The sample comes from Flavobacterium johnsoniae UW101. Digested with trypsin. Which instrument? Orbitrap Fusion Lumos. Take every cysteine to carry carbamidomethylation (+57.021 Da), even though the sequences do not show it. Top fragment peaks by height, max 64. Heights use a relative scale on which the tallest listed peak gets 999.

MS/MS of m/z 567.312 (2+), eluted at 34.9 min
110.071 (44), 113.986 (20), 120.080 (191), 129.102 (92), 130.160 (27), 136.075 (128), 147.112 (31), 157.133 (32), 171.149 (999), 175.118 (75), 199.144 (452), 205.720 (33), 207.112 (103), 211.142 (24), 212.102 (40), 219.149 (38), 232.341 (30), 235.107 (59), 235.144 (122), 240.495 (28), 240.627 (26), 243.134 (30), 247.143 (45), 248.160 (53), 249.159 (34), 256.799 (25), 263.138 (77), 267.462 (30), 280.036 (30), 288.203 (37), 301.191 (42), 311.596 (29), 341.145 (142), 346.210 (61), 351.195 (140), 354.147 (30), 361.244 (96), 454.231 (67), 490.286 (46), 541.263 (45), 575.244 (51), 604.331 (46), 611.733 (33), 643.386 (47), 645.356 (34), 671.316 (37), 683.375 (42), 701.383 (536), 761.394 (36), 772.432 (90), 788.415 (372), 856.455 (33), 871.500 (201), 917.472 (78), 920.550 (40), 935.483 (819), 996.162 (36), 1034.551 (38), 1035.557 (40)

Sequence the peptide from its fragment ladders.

The precursor ion at m/z 567.312 carries charge 2+, so its neutral mass is 1132.609 Da.

y ladder, read from the C-terminal end, beginning with water plus a proton (19.018):
y1 147.112: +128.094 = K
y2 248.160: +101.048 = T
y3 361.244: +113.084 = L/I
y4 490.286: +129.042 = E
y5 604.331: +114.045 = N
y6 701.383: +97.052 = P
y7 788.415: +87.032 = S
y8 935.483: +147.068 = F
y9 1034.551: +99.068 = V
From: last y ion; to: whole peptide (MH+); difference: 99.07 = V

For the b series, read from the N-terminus and start from a proton (1.007):
b2 199.144: +198.137 = maybe V + V
b3 346.210: +147.066 = F

Match: VVFSPNELTK, calculated mass 1132.613 Da. The masses do not tell L from I, so that choice is not read from the ladders.

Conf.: confident, 99%
Peak assignments: 147.112 (y1), 248.160 (y2), 361.244 (y3), 490.286 (y4), 604.331 (y5), 701.383 (y6), 351.195 (y6^2), 788.415 (y7), 935.483 (y8), 1034.551 (y9), 199.144 (b2), 346.210 (b3), 129.102 (y1-H2O), 683.375 (y6-H2O), 917.472 (y8-H2O), 171.149 (a2), 207.112 (int FS-CO), 212.102 (int PN), 219.149 (int VF-CO), 235.107 (int FS), 243.134 (int EL), 247.143 (int VF), 341.145 (int PNE), 454.231 (int PNEL), 120.080 (immonium F), 1035.557 (y9+i)